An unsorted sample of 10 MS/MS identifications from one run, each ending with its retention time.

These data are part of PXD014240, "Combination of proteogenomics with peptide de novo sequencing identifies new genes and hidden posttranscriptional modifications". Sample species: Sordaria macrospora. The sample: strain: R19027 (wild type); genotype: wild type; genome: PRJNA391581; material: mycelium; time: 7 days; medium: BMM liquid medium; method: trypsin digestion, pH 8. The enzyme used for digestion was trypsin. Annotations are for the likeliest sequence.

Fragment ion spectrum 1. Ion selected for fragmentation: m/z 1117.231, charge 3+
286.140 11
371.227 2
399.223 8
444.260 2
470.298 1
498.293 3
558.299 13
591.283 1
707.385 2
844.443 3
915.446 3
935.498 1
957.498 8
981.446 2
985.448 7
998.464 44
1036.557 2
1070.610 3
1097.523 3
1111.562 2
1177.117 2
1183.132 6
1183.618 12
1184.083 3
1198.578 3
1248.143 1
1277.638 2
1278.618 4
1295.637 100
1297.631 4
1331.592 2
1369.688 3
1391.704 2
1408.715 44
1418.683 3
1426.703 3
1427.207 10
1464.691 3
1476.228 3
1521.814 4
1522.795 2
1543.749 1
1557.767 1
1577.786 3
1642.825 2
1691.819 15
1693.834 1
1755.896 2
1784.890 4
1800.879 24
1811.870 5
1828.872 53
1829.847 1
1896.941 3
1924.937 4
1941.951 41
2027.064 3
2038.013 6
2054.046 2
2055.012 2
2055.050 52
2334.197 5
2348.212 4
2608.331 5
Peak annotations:
y4: 444.260
y5: 558.299
y9: 998.464
y10: 1097.523
y11: 1198.578
y12: 1295.637
y13: 1408.715
y14: 1521.814
y21++: 1183.132
y23: 2608.331
y25++: 1426.703
y26++: 1476.228
b3: 286.140
b4: 399.223
b5: 498.293
b9: 985.448
b13: 1464.691
b14: 1577.786
b15: 1691.819
b16: 1828.872
b17: 1941.951
b18: 2055.050
y9-NH3: 981.446
y11-NH3++: 591.283
y12-H2O: 1277.638
y12-NH3: 1278.618
y13-NH3: 1391.704
y16-NH3: 1755.896
y21-NH3: 2348.212
b16-NH3: 1811.870
b17-NH3: 1924.937
b18-NH3: 2038.013
b21-H2O: 2334.197
a4: 371.227
a5: 470.298
a16: 1800.879
a18: 2027.064
precursor-NH3+++: 1111.562
int PPRELN: 707.385
y25++ M+1: 1427.207
Suggested sequence: ADVLVDENEPPRELNHILPTVPNNDNPATR (near certain, 99%)
tR = 61.5 min

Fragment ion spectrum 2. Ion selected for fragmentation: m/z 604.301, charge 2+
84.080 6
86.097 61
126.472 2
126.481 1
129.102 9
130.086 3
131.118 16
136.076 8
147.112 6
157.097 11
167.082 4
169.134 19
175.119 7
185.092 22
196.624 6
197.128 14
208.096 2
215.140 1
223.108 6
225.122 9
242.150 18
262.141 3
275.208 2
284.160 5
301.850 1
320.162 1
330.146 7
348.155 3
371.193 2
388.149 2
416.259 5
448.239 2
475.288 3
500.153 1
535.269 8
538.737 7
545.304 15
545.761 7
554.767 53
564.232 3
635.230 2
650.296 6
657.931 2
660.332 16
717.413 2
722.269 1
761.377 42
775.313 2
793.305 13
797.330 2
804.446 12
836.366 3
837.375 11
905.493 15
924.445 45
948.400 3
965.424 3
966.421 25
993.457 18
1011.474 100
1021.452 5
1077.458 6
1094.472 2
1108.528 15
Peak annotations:
y1: 175.119
y3: 416.259
y4: 545.304
y5: 660.332
y6: 761.377
y7: 924.445
y8: 1011.474
y9: 1108.528
y9++: 554.767
b2: 197.128
b3: 284.160
y8-H2O: 993.457
y9-H2O++: 545.761
a2: 169.134
int PS-CO: 157.097
int PS-H2O: 167.082
int PS: 185.092
int QL: 242.150
int PSY-H2O: 330.146
int PSY: 348.155
int EQL: 371.193
int PSYTD: 564.232
immonium L/I: 86.097
immonium Y: 136.076
Suggested sequence: VPSYTDEQLR (near certain, 99%)
Another precursor seems to contribute: M(ox)KDEDSALTSLEEAKK [z=3] - y1 147.112, y2 275.208, y4 475.288, b5 635.230, y6 717.413, b6 722.269, b7 793.305, y7 804.446, y8 905.493, b10 1094.472
tR = 26.8 min

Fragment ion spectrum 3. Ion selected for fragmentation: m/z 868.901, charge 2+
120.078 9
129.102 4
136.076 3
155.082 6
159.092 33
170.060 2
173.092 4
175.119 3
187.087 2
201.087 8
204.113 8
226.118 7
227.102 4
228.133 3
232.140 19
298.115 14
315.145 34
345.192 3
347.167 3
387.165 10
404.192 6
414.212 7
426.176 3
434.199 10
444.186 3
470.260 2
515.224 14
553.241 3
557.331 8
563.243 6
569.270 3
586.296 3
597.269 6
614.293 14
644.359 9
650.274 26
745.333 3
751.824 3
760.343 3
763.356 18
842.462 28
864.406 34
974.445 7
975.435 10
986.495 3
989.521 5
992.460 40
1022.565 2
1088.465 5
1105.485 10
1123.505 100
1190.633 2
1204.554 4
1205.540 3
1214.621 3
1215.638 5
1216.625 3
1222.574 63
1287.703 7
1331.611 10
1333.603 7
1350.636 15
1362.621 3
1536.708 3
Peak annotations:
y1: 175.119
y2: 232.140
y3: 347.167
y4: 434.199
y5: 563.243
y6: 650.274
y7: 763.356
y8: 864.406
y9: 992.460
y10: 1123.505
y11: 1222.574
y12: 1350.636
y13: 1536.708
b2: 201.087
b3: 387.165
b4: 515.224
b5: 614.293
b6: 745.333
b8: 974.445
y9-NH3: 975.435
y10-H2O: 1105.485
y11-H2O: 1204.554
y11-NH3: 1205.540
y12-NH3: 1333.603
y13-NH3++: 760.343
b5-NH3: 597.269
a2: 173.092
a5: 586.296
int QV: 228.133
int WQ: 315.145
int WQV: 414.212
int EWQ-H2O: 426.176
int EWQ: 444.186
immonium W: 159.092
Suggested sequence: AEWQVMQTLSESDGR (near certain, 99%)
tR = 58.4 min

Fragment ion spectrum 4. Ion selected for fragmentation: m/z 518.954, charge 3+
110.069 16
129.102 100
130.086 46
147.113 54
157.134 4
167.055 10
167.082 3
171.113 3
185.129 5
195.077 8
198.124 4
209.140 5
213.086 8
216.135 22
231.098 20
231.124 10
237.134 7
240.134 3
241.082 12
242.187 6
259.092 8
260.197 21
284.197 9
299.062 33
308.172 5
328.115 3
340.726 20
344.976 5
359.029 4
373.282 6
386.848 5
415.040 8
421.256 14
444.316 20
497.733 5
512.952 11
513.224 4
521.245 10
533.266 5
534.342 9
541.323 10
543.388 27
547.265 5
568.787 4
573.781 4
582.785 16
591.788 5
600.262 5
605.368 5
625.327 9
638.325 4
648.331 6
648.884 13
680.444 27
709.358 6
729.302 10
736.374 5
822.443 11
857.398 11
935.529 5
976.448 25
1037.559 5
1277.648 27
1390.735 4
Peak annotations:
y1: 147.113
y2: 260.197
y3: 373.282
y4: 444.316
y5: 543.388
y6: 680.444
y6++: 340.726
y10++: 541.323
y11++: 605.368
y12++: 648.884
b2: 259.092
b11++: 591.788
b12++: 648.331
y1-H2O: 129.102
y1-NH3: 130.086
y2-H2O: 242.187
b2-H2O: 241.082
b3-H2O: 328.115
b5-H2O: 513.224
b6-H2O: 600.262
b7-H2O: 729.302
b8-H2O: 857.398
b9-H2O++: 497.733
b10-H2O++: 547.265
b11-H2O++: 582.785
b12-H2O: 1277.648
b13-H2O: 1390.735
a2: 231.098
precursor-H2O+++: 512.952
int AI-CO: 157.134
int VA: 171.113
int AI: 185.129
int SK-H2O: 198.124
int HV-CO: 209.140
int SK: 216.135
int HV: 237.134
int VAI: 284.197
int HVA: 308.172
int HVAI: 421.256
immonium H: 110.069
Suggested sequence: EESKGSEKHVAIIK (near certain, 99%)
tR = 3.3 min

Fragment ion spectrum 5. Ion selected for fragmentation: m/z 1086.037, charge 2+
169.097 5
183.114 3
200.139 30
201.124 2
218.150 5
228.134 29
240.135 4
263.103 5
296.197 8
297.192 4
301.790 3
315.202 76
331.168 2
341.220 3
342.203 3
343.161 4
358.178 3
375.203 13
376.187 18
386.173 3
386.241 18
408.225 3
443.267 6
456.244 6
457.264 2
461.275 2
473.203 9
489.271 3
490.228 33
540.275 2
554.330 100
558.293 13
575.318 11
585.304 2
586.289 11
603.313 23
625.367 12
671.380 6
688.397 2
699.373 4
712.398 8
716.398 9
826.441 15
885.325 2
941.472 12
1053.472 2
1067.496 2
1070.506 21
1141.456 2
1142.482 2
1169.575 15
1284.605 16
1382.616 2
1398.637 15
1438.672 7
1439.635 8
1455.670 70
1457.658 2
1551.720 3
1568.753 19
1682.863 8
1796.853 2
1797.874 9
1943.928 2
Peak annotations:
y2: 218.150
y3: 315.202
y4: 386.241
y6: 554.330
y7: 625.367
y8: 712.398
y9: 826.441
y10: 941.472
y11: 1070.506
y12: 1169.575
y13: 1284.605
y14: 1398.637
y15: 1455.670
y16: 1568.753
y18: 1796.853
y19: 1943.928
b2: 228.134
b3: 375.203
b4: 490.228
b5: 603.313
b6: 716.398
y2-NH3: 201.124
y3-H2O: 297.192
y16-NH3: 1551.720
b3-NH3: 358.178
b4-NH3: 473.203
b5-NH3: 586.289
b6-NH3: 699.373
a2: 200.139
a5: 575.318
a6: 688.397
int AP: 169.097
int APA: 240.135
int FD: 263.103
int DLL: 342.203
int LFD: 376.187
int PAAPA: 408.225
int LFDL: 489.271
Suggested sequence: NLFDLLGNDVEDNSAPAAPAK (near certain, 99%)
tR = 82.4 min

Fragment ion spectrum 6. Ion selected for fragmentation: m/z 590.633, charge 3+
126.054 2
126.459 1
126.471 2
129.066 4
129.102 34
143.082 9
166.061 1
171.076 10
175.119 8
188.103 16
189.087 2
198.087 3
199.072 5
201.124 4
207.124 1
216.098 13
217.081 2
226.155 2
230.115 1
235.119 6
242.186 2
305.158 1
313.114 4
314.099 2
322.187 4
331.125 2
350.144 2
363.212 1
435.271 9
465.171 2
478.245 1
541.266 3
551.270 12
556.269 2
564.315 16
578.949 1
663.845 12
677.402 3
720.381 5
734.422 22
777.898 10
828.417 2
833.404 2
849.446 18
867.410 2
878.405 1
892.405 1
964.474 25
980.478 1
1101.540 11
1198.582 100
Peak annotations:
y1: 175.119
y2: 322.187
y3: 435.271
y4: 564.315
y5: 677.402
y6: 734.422
y7: 849.446
y8: 964.474
y9: 1101.540
y9++: 551.270
y10: 1198.582
y11++: 663.845
y12++: 720.381
y13++: 777.898
y14++: 828.417
b2: 216.098
b3: 331.125
y2-NH3: 305.158
b2-H2O: 198.087
b2-NH3: 199.072
b3-H2O: 313.114
b3-NH3: 314.099
a2: 188.103
int TD-CO: 189.087
int PH-CO: 207.124
int TD: 217.081
int KP: 226.155
int PH: 235.119
int IK: 242.186
int PHD: 350.144
int KPH: 363.212
int PHDD: 465.171
int KPHD: 478.245
Suggested sequence: NTDIKPHDDGLEIFR (near certain, 99%)
tR = 40.4 min

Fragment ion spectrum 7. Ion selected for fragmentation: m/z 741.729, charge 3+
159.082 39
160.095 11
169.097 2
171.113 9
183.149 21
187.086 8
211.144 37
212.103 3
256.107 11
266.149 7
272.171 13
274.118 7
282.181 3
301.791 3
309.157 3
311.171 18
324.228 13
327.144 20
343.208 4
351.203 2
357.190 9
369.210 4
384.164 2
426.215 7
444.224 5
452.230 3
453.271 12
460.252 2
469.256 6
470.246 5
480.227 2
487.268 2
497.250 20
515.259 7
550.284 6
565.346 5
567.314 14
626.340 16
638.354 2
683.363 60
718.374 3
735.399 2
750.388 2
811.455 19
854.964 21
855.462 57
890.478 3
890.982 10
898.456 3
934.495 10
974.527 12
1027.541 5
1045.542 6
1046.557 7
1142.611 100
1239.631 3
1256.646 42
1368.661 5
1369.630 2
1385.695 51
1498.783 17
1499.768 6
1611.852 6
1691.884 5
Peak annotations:
y2: 272.171
y3: 343.208
y5: 626.340
y6: 683.363
y7: 811.455
y8: 974.527
y10: 1142.611
y11: 1256.646
y12: 1385.695
y13: 1498.783
y14: 1611.852
y15++: 854.964
y16++: 890.478
b2: 171.113
b3: 357.190
b4: 444.224
b5: 515.259
y11-NH3: 1239.631
y12-NH3: 1368.661
y15-NH3: 1691.884
b4-H2O: 426.215
b5-H2O: 497.250
a5: 487.268
int AP: 169.097
int PL-CO: 183.149
int PL: 211.144
int NP: 212.103
int WS-H2O: 256.107
int WS: 274.118
int APL: 282.181
int PLI: 324.228
int SAPL: 369.210
int PWAP: 452.230
int PLIE: 453.271
int PAYK: 460.252
int KGPW: 469.256
int PLIEN: 567.314
Suggested sequence: GIWSAPLIENPAYKGPWAPR (near certain, 99%)
tR = 73.5 min

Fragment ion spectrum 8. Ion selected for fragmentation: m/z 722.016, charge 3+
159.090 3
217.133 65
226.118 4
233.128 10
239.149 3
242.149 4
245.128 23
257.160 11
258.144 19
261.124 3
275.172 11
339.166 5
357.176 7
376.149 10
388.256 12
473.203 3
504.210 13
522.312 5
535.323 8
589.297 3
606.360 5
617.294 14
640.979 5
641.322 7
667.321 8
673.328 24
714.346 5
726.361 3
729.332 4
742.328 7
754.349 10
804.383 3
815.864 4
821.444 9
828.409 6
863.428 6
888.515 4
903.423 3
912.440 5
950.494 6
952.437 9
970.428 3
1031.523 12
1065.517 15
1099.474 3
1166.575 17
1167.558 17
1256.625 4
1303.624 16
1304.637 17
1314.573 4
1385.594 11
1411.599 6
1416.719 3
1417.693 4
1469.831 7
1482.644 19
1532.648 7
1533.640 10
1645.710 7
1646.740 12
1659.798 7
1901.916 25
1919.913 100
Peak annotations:
y2: 275.172
y3: 388.256
y4: 535.323
y5: 606.360
y7: 821.444
y8: 950.494
y9: 1065.517
y10: 1166.575
y11: 1303.624
y12: 1416.719
y14: 1659.798
y16: 1919.913
b2: 245.128
y2-H2O: 257.160
y2-NH3: 258.144
y15-NH3++: 903.423
y16-H2O: 1901.916
a2: 217.133
int PY-CO: 233.128
int QL: 242.149
int PY: 261.124
int DQL: 357.176
int PYD: 376.149
int PPYD: 473.203
int PYDQ: 504.210
int PYDQL: 617.294
int PPYDQL: 714.346
int PYDQLH: 754.349
y11 M+1: 1304.637
Suggested sequence: FPPYDQLHTDETNAFLQK (near certain, 99%)
tR = 59.7 min

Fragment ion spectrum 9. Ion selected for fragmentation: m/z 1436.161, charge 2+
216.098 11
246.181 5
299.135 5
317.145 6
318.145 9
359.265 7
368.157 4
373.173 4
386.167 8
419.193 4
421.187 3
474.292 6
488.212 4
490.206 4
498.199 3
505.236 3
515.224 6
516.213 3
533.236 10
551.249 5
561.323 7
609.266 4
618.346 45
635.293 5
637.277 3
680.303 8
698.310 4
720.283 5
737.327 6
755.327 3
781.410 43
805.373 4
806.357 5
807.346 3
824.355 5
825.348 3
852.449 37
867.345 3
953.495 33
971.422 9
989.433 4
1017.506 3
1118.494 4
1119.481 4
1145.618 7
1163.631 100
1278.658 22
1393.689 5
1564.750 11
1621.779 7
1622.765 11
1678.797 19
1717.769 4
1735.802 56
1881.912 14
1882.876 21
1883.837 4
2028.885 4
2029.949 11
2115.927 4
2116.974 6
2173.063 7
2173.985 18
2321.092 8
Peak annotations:
y2: 246.181
y3: 359.265
y4: 474.292
y5: 561.323
y6: 618.346
y7: 781.410
y8: 852.449
y9: 953.495
y11: 1163.631
y12: 1278.658
y13: 1393.689
y15: 1564.750
y16: 1621.779
y17: 1678.797
y18: 1735.802
y19: 1882.876
y20: 2029.949
y21: 2116.974
y22: 2173.985
y23: 2321.092
b2: 216.098
b3: 317.145
b5: 551.249
b6: 698.310
b7: 755.327
b9: 989.433
y11-H2O: 1145.618
b3-H2O: 299.135
b4-H2O: 386.167
b5-H2O: 533.236
b6-H2O: 680.303
b7-H2O: 737.327
b8-H2O: 824.355
b8-NH3: 825.348
b9-H2O: 971.422
b10-H2O: 1118.494
b10-NH3: 1119.481
int GSDL: 373.173
Suggested sequence: SQTSFFGSFFGGGGNDDPLTAYGSDLVK (near certain, 99%)
tR = 101.2 min

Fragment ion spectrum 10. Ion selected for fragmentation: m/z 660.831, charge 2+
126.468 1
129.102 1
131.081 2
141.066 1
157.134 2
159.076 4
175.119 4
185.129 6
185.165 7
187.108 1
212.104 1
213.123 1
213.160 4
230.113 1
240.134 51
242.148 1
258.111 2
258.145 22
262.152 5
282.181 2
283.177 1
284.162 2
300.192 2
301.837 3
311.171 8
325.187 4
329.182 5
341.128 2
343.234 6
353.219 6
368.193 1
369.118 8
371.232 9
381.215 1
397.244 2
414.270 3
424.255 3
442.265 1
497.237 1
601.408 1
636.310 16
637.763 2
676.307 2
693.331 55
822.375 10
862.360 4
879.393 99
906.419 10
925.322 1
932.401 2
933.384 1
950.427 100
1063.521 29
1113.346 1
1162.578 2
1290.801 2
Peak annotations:
y1: 175.119
y2: 262.152
y5: 636.310
y6: 693.331
y7: 822.375
y8: 879.393
y9: 950.427
y10: 1063.521
y11: 1162.578
b2: 159.076
b3: 258.145
b4: 371.232
b5: 442.265
y6-NH3: 676.307
y8-NH3: 862.360
b2-H2O: 141.066
b3-H2O: 240.134
b4-H2O: 353.219
b5-H2O: 424.255
a2: 131.081
a4: 343.234
a5: 414.270
int IA-CO: 157.134
int IA: 185.129
int VI-CO: 185.165
int SV: 187.108
int PN: 212.104
int VI: 213.160
int IAG: 242.148
int AGE: 258.111
int SVI-H2O: 282.181
int SVI: 300.192
Suggested sequence: ASVIAGEGPNYSR (near certain, 99%)
tR = 24.6 min